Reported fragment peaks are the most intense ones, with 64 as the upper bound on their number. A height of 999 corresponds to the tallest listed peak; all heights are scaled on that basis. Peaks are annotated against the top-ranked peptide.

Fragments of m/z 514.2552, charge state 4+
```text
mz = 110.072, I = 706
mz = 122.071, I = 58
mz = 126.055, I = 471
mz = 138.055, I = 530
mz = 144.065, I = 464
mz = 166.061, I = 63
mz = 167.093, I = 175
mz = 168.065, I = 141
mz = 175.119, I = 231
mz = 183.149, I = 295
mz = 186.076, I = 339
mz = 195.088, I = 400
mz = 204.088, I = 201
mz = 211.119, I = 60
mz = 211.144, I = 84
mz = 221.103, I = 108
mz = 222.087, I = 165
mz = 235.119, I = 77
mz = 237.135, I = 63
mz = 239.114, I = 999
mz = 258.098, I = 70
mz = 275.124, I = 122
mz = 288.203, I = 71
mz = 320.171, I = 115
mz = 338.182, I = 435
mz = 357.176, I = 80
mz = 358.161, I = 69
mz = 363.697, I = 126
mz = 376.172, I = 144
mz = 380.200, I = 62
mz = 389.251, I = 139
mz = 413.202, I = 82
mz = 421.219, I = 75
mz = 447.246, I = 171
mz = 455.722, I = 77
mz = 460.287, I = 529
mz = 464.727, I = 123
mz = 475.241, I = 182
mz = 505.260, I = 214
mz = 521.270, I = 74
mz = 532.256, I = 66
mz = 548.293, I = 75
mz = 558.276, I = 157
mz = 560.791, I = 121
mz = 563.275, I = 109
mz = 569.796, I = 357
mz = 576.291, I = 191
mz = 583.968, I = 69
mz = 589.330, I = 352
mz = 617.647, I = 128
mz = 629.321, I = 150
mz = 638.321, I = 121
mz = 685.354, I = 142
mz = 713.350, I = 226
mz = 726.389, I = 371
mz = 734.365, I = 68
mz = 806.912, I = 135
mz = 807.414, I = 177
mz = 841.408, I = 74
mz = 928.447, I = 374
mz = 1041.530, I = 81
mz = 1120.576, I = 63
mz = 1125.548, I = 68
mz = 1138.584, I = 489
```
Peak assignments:
110.072  imm. H
175.119  y1+
288.203  y2+
358.161  int(THH-H2O)
363.697  y6++
376.172  int(THH)
380.200  y10+++
389.251  y3+
413.202  int(PISD)
455.722  y8-H2O++
460.287  y4+
464.727  y8++
521.270  y9++
560.791  y10-H2O++
569.796  y10++
589.330  y5+
629.321  y11-H2O++
638.321  y11++
726.389  y6+
841.408  y7+
928.447  y8+
1041.530  y9+
1120.576  y10-H2O+
1138.584  y10+
Candidate: [Carbamyl]-KTHMTHHPISDHEATLR, probability 0.99
Modified residues: carbamylation on the N-terminus
Mass error: +0.2 ppm
Explained intensity: 39%
Bond coverage: 11 of 16
Precursor neutral mass: 2052.992 Da

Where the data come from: The sample was sourced from Homo sapiens. Fragmentation by HCD.